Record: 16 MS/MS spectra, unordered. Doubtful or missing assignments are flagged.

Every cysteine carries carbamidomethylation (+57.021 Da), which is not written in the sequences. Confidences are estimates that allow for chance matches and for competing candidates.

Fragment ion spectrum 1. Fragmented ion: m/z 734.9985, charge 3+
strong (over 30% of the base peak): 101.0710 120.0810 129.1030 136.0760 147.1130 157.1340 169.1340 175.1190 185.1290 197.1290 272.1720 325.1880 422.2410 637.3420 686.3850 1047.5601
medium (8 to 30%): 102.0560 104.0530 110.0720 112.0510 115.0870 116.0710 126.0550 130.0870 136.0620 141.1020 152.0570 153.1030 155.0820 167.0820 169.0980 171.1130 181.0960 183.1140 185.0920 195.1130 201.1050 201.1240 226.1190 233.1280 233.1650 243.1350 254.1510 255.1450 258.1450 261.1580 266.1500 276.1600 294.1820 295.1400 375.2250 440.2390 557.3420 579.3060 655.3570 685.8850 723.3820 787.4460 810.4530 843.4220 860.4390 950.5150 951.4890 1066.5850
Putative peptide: ALS[Phospho]PQDAHADSAVQDLEVEK
ID confidence: uncertain
Competing matches: ALSPQDAHADS[Phospho]AVQDLEVEK (outside chance)
The fragments leave the site open.
Protein: Zn(2)-C6 fungal-type domain-containing protein (NCU06707, V5IN85) | Protein positions: 365-384 | Observed mass: 2201.974 Da
Assignments, taking the likeliest candidate:
147.1130,y1 +K
375.2250,y3 +VE
860.4390,y7
185.1290,b2 +AL
129.1030,y1-H2O
130.0870,y1-NH3
258.1450,y2-H2O
254.1510,b3-H3PO4
157.1340,a2
101.0710,Q immonium
102.0560,E immonium
110.0720,H immonium

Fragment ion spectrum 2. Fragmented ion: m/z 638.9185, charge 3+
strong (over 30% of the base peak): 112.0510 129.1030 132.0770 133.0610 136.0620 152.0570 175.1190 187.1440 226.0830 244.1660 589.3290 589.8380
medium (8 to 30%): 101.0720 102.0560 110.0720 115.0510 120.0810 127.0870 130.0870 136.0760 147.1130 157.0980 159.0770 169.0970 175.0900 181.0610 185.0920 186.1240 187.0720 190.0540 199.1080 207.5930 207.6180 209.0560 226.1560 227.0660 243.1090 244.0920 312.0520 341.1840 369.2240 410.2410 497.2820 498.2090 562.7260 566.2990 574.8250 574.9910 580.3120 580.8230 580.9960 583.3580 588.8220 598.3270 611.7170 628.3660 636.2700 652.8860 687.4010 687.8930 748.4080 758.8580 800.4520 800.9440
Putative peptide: KVDTDDS[Phospho]HDEFVDAQN
ID confidence: uncertain
Competing matches: KVDT[Phospho]DDSHDEFVDAQN (outside chance)
The fragments leave the site open.
Protein: Oxysterol-binding protein (NCU03258, Q7RW03) | Protein positions: 514-529 | Observed mass: 1913.734 Da
Assignments, taking the likeliest candidate:
133.0610,y1 +N
611.7170,b10^2
115.0510,y1-H2O
243.1090,y2-H2O
244.0920,y2-NH3
498.2090,b9-H3PO4^2
562.7260,b10-H3PO4^2
636.2700,b11-H3PO4^2
101.0720,Q immonium
102.0560,E immonium
110.0720,H immonium
120.0810,F immonium

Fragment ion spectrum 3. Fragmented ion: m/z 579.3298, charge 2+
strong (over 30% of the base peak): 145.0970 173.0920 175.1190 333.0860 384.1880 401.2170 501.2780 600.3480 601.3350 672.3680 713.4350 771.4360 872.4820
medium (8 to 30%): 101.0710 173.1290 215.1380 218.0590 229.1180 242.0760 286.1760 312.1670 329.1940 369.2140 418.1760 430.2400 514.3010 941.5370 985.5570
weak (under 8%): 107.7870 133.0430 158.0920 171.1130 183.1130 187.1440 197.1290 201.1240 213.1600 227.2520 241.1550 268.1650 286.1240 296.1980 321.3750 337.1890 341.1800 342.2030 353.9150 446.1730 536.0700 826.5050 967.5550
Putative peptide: TALTVASIPER
ID confidence: secure
Modified residues: none | Molecular formula: C50H88N14O17 | Backbone bonds with an ion: 8 of 10 | Protein: NADP-specific glutamate dehydrogenase (gdh, P00369) | Protein positions: 35-45 | Observed mass: 1156.645 Da
Assignments:
175.1190,y1 +R
401.2170,y3 +PE
514.3010,y4 +I
601.3350,y5 +S
672.3680,y6 +A
771.4360,y7 +V
872.4820,y8 +T
173.0920,b2 +TA
286.1760,b3 +L
158.0920,y1-NH3
384.1880,y3-NH3
967.5550,y9-H2O
268.1650,b3-H2O
369.2140,b4-H2O
145.0970,a2
171.1130,internal-VA
173.1290,internal-TV-CO
183.1130,internal-TV-H2O
187.1440,internal-LT-CO
197.1290,internal-LT-H2O
201.1240,internal-TV
215.1380,internal-LT

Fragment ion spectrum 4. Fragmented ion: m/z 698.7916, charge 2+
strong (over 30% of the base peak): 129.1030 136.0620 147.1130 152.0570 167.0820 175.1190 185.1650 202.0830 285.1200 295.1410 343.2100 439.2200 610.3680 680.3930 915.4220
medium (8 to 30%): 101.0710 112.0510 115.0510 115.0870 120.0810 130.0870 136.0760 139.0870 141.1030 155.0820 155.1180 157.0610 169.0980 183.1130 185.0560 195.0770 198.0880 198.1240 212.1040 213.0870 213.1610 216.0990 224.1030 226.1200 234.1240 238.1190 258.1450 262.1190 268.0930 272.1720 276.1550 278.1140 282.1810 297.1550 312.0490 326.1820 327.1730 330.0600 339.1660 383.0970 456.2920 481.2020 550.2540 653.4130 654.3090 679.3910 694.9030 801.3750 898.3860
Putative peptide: SNT[Phospho]VNFSQYEK
ID confidence: secure
Modified residues: phosphorylation on T3 | Molecular formula: C57H86N15O24P | Backbone bonds with an ion: 8 of 10 | Protein: RBR-type E3 ubiquitin transferase (NCU00691, Q7SHW3) | Protein positions: 135-145 | Observed mass: 1395.569 Da
Assignments:
147.1130,y1 +K
276.1550,y2 +E
439.2200,y3 +Y
654.3090,y5 +SQ
801.3750,y6 +F
915.4220,y7 +N
202.0830,b2 +SN
383.0970,b3 +T[Phospho]
129.1030,y1-H2O
130.0870,y1-NH3
258.1450,y2-H2O
550.2540,y4-NH3
898.3860,y7-NH3
185.0560,b2-NH3
285.1200,b3-H3PO4
101.0710,Q immonium
120.0810,F immonium
136.0760,Y immonium

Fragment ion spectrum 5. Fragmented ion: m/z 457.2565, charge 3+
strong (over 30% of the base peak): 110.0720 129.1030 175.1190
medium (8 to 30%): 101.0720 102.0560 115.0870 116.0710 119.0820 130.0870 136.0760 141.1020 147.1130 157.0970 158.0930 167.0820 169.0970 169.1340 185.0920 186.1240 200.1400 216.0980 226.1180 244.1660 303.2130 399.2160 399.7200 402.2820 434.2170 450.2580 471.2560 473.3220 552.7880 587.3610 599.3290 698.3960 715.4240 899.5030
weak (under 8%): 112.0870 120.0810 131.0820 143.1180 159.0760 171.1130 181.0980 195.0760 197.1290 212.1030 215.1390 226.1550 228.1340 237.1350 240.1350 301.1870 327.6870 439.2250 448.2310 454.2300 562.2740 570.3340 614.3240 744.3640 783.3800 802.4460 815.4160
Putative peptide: KNIDPSQNAVKR
ID confidence: secure
Modified residues: none | Molecular formula: C57H100N20O19 | Backbone bonds with an ion: 8 of 11 | Protein: Ubiquitin-conjugating enzyme E2 2 (NCU08345, V5IQU5) | Protein positions: 15-26 | Observed mass: 1368.748 Da
Assignments:
175.1190,y1 +R
303.2130,y2 +K
402.2820,y3 +V
473.3220,y4 +A
587.3610,y5 +N
715.4240,y6 +Q
802.4460,y7 +S
899.5030,y8 +P
450.2580,y8^2
471.2560,b4
158.0930,y1-NH3
570.3340,y5-NH3
698.3960,y6-NH3
226.1180,b2-NH3
454.2300,b4-NH3
101.0720,Q immonium
112.0870,R-NH3 immonium

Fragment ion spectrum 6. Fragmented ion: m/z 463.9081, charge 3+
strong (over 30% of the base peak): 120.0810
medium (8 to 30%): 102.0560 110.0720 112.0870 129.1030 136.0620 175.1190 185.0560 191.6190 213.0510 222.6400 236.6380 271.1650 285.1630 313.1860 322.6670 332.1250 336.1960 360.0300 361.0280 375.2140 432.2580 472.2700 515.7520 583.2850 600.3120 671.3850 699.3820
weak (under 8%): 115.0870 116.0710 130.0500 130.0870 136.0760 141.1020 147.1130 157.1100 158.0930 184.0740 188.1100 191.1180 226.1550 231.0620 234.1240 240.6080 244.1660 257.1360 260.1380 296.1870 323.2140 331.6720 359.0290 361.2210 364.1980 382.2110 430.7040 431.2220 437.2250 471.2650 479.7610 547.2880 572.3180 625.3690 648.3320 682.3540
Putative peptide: LSLTGPPNGGDHPK
ID confidence: probable
Modified residues: none | Molecular formula: C60H96N18O20 | Backbone bonds with an ion: 4 of 13 | Protein: N-acylethanolamine amidohydrolase (NCU04092, Q7RWL7) | Protein positions: 376-389 | Observed mass: 1388.702 Da
Assignments:
147.1130,y1 +K
244.1660,y2 +P
191.1180,y3^2 +H
472.2700,b5
129.1030,y1-H2O
130.0870,y1-NH3
226.1550,y2-H2O
364.1980,y3-NH3
110.0720,H immonium

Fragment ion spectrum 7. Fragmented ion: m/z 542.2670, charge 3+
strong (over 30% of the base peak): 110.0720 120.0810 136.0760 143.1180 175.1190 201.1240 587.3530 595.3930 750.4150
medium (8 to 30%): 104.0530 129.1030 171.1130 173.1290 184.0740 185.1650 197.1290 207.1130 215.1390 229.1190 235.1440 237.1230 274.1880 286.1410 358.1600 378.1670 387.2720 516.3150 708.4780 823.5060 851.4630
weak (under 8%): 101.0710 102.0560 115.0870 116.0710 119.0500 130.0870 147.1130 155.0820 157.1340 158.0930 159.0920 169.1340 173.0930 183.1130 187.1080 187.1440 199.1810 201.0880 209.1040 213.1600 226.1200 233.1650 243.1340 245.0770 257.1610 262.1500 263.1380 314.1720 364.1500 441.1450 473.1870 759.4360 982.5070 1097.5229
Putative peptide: AVDLEDMTYAEIVR
ID confidence: secure
Modified residues: none | Molecular formula: C70H113N17O25S | Backbone bonds with an ion: 11 of 13 | Protein: Fatty acid synthase subunit beta (cel-2, V5IMJ4) | Protein positions: 924-937 | Observed mass: 1623.779 Da
Assignments:
175.1190,y1 +R
274.1880,y2 +V
387.2720,y3 +I
516.3150,y4 +E
587.3530,y5 +A
750.4150,y6 +Y
851.4630,y7 +T
982.5070,y8 +M
1097.5229,y9 +D
171.1130,b2 +AV
286.1410,b3 +D
158.0930,y1-NH3
257.1610,y2-NH3
143.1180,a2
173.0930,internal-AE-CO
185.1650,internal-IV-CO
201.0880,internal-AE
201.1240,internal-DL-CO
213.1600,internal-IV
215.1390,internal-LE-CO
229.1190,internal-DL
243.1340,internal-LE
245.0770,internal-ED
314.1720,internal-AEI
358.1600,internal-DLE
364.1500,internal-YAE
473.1870,internal-DLED
102.0560,E immonium
104.0530,M immonium
136.0760,Y immonium

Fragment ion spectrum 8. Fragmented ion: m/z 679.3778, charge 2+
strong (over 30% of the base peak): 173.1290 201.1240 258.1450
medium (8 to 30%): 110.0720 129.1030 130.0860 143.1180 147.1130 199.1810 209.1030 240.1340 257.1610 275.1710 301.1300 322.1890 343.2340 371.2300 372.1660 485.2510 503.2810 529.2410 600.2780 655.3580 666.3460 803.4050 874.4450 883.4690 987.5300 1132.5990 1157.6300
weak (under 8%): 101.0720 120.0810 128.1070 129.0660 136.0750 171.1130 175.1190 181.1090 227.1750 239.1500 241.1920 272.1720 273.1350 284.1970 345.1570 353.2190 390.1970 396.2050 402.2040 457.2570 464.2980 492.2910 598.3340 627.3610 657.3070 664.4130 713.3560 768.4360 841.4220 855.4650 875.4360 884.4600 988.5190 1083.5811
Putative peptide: SIGLIAHYLDQK
ID confidence: secure
Modified residues: none | Molecular formula: C62H100N16O18 | Backbone bonds with an ion: 10 of 11 | Protein: Probable ATP-citrate synthase subunit 1 (B14D6.310, Q8X097) | Protein positions: 622-633 | Observed mass: 1356.741 Da
Assignments:
147.1130,y1 +K
275.1710,y2 +Q
390.1970,y3 +D
503.2810,y4 +L
666.3460,y5 +Y
803.4050,y6 +H
402.2040,y6^2
874.4450,y7 +A
987.5300,y8 +I
1157.6300,y10 +GL
201.1240,b2 +SI
258.1450,b3 +G
371.2300,b4 +L
855.4650,b8
1083.5811,b10 +LD
129.1030,y1-H2O
130.0860,y1-NH3
257.1610,y2-H2O
240.1340,b3-H2O
353.2190,b4-H2O
173.1290,a2
343.2340,a4
143.1180,internal-IG-CO
171.1130,internal-IG
181.1090,internal-AH-CO
199.1810,internal-LI-CO
209.1030,internal-AH
227.1750,internal-LI
273.1350,internal-HY-CO
284.1970,internal-IGL
301.1300,internal-HY
322.1890,internal-IAH
372.1660,internal-AHY
485.2510,internal-IAHY
529.2410,internal-HYLD
101.0720,Q immonium
110.0720,H immonium
136.0750,Y immonium

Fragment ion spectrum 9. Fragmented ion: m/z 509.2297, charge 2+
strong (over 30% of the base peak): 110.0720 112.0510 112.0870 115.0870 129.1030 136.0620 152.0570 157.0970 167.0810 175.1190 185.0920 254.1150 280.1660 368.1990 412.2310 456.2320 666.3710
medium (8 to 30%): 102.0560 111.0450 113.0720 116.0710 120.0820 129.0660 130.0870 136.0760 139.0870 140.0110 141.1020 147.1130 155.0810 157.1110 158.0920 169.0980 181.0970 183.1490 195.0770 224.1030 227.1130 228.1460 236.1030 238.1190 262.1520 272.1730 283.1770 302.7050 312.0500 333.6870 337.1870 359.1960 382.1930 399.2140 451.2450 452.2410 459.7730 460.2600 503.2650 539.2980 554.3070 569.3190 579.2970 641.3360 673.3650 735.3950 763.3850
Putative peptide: SPS[Phospho]PLGHSR
ID confidence: secure
Modified residues: phosphorylation on S3 | Molecular formula: C39H65N14O16P | Backbone bonds with an ion: 7 of 8 | Protein: polynucleotide adenylyltransferase (NCU00538, Q7SDK6) | Protein positions: 954-962 | Observed mass: 1016.445 Da
Assignments:
175.1190,y1 +R
262.1520,y2 +S
399.2140,y3 +H
456.2320,y4 +G
569.3190,y5 +L
666.3710,y6 +P
333.6870,y6^2
185.0920,b2 +SP
158.0920,y1-NH3
735.3950,y7-H3PO4
368.1990,y7-H3PO4^2
167.0810,b2-H2O
254.1150,b3-H3PO4
157.0970,a2
110.0720,H immonium
112.0870,R-NH3 immonium

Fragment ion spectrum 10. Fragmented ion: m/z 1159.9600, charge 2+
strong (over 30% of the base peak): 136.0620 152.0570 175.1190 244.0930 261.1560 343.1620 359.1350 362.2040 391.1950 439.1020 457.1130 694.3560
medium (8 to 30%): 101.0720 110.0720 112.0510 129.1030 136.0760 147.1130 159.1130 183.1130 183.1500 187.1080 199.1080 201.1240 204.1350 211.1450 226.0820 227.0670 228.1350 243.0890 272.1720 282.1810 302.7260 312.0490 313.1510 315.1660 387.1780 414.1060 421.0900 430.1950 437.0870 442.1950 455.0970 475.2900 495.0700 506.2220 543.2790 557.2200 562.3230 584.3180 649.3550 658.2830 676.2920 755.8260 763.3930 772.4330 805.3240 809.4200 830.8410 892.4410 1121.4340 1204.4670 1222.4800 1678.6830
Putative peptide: ISVQDPSSNATSDNETS[Phospho]DSER
ID confidence: uncertain
Competing matches: ISVQDPSSNATSDNET[Phospho]SDSER (outside chance); ISVQDPSSNATS[Phospho]DNETSDSER (outside chance)
The fragments leave the site open.
Protein: Uncharacterized protein (NCU06737, Q1K8U6) | Protein positions: 241-261 | Observed mass: 2317.905 Da
Assignments, taking the likeliest candidate:
175.1190,y1 +R
391.1950,y3 +SE
506.2220,y4 +D
201.1240,b2 +IS
543.2790,b5 +VQD
676.2920,y6-H3PO4
1121.4340,y10-H3PO4
1222.4800,y11-H3PO4
1678.6830,y16-H3PO4
183.1130,b2-H2O
282.1810,b3-H2O
101.0720,Q immonium

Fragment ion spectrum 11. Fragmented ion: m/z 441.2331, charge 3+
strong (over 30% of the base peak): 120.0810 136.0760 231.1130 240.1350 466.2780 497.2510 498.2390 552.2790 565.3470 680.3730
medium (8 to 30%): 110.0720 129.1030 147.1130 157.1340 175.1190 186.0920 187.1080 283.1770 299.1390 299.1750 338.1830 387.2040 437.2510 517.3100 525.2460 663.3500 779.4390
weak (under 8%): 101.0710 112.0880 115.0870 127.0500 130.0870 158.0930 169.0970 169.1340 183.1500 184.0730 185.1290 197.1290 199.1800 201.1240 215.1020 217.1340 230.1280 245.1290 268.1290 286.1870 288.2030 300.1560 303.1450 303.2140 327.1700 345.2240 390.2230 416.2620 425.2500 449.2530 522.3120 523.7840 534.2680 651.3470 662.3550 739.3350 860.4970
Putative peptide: [Gln->pyro-Glu]-QFNGLVDVYRK
ID confidence: secure
Modified residues: cyclisation to pyroglutamate on the N-terminus | Molecular formula: C61H92N16O17 | Backbone bonds with an ion: 6 of 10 | Protein: ADP,ATP carrier protein (aac, P02723) | Protein positions: 160-170 | Observed mass: 1320.677 Da
Assignments:
147.1130,y1 +K
303.2140,y2 +R
466.2780,y3 +Y
565.3470,y4 +V
283.1770,y4^2
680.3730,y5 +D
779.4390,y6 +V
390.2230,y6^2
129.1030,y1-H2O
130.0870,y1-NH3
286.1870,y2-NH3
449.2530,y3-NH3
663.3500,y5-NH3
523.7840,y9-NH3^2
525.2460,b5-H2O
739.3350,b7-H2O
231.1130,a2
187.1080,internal-VD-CO
215.1020,internal-VD
534.2680,internal-DVYR
101.0710,Q immonium
112.0880,R-NH3 immonium
120.0810,F immonium
136.0760,Y immonium

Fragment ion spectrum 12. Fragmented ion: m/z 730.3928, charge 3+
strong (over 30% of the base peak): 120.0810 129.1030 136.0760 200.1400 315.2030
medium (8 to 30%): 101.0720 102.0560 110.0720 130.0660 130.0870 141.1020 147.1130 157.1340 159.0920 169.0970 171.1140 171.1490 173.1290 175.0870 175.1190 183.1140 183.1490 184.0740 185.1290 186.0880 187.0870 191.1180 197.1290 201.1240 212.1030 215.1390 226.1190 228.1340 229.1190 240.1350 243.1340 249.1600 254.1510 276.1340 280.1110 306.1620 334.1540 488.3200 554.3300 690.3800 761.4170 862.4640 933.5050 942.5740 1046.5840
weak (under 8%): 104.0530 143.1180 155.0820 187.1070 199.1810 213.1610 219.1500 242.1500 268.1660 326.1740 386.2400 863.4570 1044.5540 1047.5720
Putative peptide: EIFQNIQNGVLATASDSLIR
ID confidence: probable
Modified residues: none | Molecular formula: C95H157N27O32 | Backbone bonds with an ion: 8 of 19 | Protein: Uncharacterized protein (NCU03830, Q7S7R3) | Protein positions: 240-259 | Observed mass: 2188.157 Da
Assignments:
175.1190,y1 +R
488.3200,y4 +SLI
690.3800,y6 +SD
761.4170,y7 +A
862.4640,y8 +T
933.5050,y9 +A
1046.5840,y10 +L
243.1340,b2 +EI
102.0560,a1
215.1390,a2
101.0720,Q immonium
120.0810,F immonium

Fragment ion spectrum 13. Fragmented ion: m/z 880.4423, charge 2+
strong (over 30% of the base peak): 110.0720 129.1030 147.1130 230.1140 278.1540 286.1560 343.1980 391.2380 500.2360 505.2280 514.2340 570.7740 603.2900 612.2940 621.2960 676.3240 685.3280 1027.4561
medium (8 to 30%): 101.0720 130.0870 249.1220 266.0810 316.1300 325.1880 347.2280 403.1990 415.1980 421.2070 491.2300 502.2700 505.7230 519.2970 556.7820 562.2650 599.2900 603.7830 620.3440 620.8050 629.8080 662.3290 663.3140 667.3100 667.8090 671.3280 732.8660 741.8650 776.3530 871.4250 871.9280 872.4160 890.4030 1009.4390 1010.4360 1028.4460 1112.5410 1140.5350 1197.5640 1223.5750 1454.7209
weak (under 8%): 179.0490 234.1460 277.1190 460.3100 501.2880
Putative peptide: EFLDRDNHLTQLMK
ID confidence: secure
Modified residues: none | Molecular formula: C76H122N22O24S | Backbone bonds with an ion: 10 of 13 | Protein: Sulfite reductase [NADPH] subunit beta (cys-4, Q7S8U6) | Protein positions: 745-758 | Observed mass: 1758.870 Da
Assignments:
147.1130,y1 +K
278.1540,y2 +M
391.2380,y3 +L
519.2970,y4 +Q
620.3440,y5 +T
277.1190,b2 +EF
505.2280,b4 +LD
776.3530,b6 +RD
890.4030,b7 +N
1027.4561,b8 +H
514.2340,b8^2
1140.5350,b9 +L
570.7740,b9^2
621.2960,b10^2 +T
685.3280,b11^2 +Q
741.8650,b12^2 +L
129.1030,y1-H2O
130.0870,y1-NH3
501.2880,y4-H2O
502.2700,y4-NH3
1009.4390,b8-H2O
1010.4360,b8-NH3
505.7230,b8-NH3^2
562.2650,b9-NH3^2
1223.5750,b10-H2O
612.2940,b10-H2O^2
676.3240,b11-H2O^2
732.8660,b12-H2O^2
249.1220,a2
1112.5410,a9
871.4250,precursor-H2O^2
871.9280,precursor-NH3^2
230.1140,internal-TQ
325.1880,internal-LTQ-H2O
343.1980,internal-LTQ
101.0720,Q immonium
110.0720,H immonium

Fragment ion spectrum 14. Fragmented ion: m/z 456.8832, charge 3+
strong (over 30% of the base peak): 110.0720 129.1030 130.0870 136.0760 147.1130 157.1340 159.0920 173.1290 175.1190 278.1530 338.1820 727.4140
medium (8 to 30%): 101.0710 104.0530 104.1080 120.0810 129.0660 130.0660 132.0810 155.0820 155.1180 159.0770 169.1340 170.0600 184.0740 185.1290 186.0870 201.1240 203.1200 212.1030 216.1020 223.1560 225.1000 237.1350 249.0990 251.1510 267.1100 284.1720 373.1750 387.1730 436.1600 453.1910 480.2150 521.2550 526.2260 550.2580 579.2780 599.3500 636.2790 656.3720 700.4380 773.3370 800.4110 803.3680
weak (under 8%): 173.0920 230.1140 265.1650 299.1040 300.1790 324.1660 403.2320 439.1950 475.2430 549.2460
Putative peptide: WEHLSHVSDMK
ID confidence: secure
Modified residues: none | Molecular formula: C60H89N17O18S | Backbone bonds with an ion: 6 of 10 | Protein: Small ribosomal subunit protein uS10m (mrp-10, Q7RYL4) | Protein positions: 238-248 | Observed mass: 1367.628 Da
Assignments:
147.1130,y1 +K
278.1530,y2 +M
480.2150,y4 +SD
579.2780,y5 +V
803.3680,y7 +SH
453.1910,b3 +WEH
129.1030,y1-H2O
130.0870,y1-NH3
324.1660,internal-SHV
338.1820,internal-HLS
439.1950,internal-HVSD
475.2430,internal-HLSH
104.0530,M immonium
110.0720,H immonium
159.0920,W immonium

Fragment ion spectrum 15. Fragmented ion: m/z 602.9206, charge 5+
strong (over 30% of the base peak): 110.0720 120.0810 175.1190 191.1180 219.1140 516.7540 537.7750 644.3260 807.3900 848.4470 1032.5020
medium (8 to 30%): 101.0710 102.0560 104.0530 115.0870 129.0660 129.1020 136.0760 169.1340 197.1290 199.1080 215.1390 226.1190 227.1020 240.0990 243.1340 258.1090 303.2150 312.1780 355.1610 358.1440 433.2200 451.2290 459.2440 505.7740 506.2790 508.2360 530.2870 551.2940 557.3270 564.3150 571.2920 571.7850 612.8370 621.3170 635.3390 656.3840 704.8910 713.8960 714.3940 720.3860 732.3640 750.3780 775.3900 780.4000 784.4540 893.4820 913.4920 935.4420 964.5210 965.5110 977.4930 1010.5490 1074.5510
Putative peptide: EAIHLADKHNLIAPVVEQPQYNAFHR
ID confidence: secure
Modified residues: none | Molecular formula: C136H208N40O38 | Backbone bonds with an ion: 12 of 25 | Protein: Voltage-gated potassium channel beta-2 subunit (NCU02887, Q7SHL7) | Protein positions: 225-250 | Observed mass: 3009.567 Da
Assignments:
175.1190,y1 +R
312.1780,y2 +H
459.2440,y3 +F
530.2870,y4 +A
644.3260,y5 +N
807.3900,y6 +Y
935.4420,y7 +Q
1032.5020,y8 +P
516.7540,y8^2
451.2290,b4
226.1190,b4^2
564.3150,b5 +L
750.3780,b7 +AD
713.8960,b13^2
508.2360,y8-NH3^2
433.2200,b4-H2O
732.3640,b7-H2O
704.8910,b13-H2O^2
102.0560,a1
169.1340,internal-PV-CO
191.1180,internal-AF-CO
197.1290,internal-PV
219.1140,internal-AF
240.0990,internal-EQ-H2O
258.1090,internal-EQ
355.1610,internal-EQP
101.0710,Q immonium
110.0720,H immonium
120.0810,F immonium
136.0760,Y immonium
714.3940,b13^2 13C

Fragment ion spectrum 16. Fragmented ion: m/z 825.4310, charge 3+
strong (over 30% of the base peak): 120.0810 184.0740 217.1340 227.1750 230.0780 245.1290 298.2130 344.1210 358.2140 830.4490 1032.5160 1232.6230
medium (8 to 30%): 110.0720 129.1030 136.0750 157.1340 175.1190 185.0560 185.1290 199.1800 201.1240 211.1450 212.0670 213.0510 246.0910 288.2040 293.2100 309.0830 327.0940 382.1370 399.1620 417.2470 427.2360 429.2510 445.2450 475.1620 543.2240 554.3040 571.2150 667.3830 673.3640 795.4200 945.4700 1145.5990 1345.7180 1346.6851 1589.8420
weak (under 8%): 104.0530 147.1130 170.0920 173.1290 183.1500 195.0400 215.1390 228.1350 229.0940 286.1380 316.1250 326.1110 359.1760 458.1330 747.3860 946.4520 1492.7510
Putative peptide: DNNMLLAIPFLSISDYLHELR
ID confidence: secure
Modified residues: none | Molecular formula: C112H176N28O33S | Backbone bonds with an ion: 15 of 20 | Protein: Phosphopantothenate-cysteine ligase (NCU09090, V5IRB7) | Protein positions: 153-173 | Observed mass: 2473.271 Da
Assignments:
175.1190,y1 +R
288.2040,y2 +L
417.2470,y3 +E
554.3040,y4 +H
667.3830,y5 +L
830.4490,y6 +Y
945.4700,y7 +D
1032.5160,y8 +S
1145.5990,y9 +I
1232.6230,y10 +S
1345.7180,y11 +L
673.3640,y11^2
1589.8420,y13 +PF
795.4200,y13^2
230.0780,b2 +DN
344.1210,b3 +N
475.1620,b4 +M
212.0670,b2-H2O
213.0510,b2-NH3
326.1110,b3-H2O
327.0940,b3-NH3
458.1330,b4-NH3
571.2150,b5-NH3
316.1250,a3
157.1340,internal-LA-CO
173.1290,internal-LS-CO
183.1500,internal-IP-CO
185.1290,internal-LA
199.1800,internal-LL-CO
201.1240,internal-LS
211.1450,internal-IP
217.1340,internal-PF-CO
227.1750,internal-LL
229.0940,internal-NN
245.1290,internal-PF
246.0910,internal-NM
298.2130,internal-LLA
358.2140,internal-MLL
359.1760,internal-NML
429.2510,internal-MLLA
445.2450,internal-PFLS
104.0530,M immonium
110.0720,H immonium
120.0810,F immonium
136.0750,Y immonium

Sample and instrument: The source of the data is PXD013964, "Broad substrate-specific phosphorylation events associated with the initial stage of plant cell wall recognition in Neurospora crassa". Sample species: Neurospora crassa. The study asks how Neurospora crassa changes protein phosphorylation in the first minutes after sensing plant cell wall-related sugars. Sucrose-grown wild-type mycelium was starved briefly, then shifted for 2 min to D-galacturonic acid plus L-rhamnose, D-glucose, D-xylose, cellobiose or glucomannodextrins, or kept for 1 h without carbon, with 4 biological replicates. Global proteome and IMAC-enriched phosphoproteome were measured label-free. Enzymatic digestion was performed using trypsin. Acquired on Q Exactive.